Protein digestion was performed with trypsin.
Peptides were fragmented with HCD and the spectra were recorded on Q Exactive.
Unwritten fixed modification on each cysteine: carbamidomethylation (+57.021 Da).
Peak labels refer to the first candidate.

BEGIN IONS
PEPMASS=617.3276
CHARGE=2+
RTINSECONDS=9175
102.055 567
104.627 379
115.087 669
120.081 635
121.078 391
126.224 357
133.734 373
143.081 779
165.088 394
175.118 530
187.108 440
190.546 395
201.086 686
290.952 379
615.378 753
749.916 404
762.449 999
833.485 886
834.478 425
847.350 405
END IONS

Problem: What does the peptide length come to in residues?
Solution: The peptide is 11 residues long.

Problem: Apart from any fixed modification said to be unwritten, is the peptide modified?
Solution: The answer is no.

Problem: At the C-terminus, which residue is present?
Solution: Arginine, R.

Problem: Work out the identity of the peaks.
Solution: immonium E 102.055; a2 115.087; immonium F 120.081; b2 143.081; y1 175.118; int AE 201.086; y5 615.378; y6 762.449; y7 833.485

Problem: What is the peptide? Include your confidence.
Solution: AAEEAFLDLVR, 99%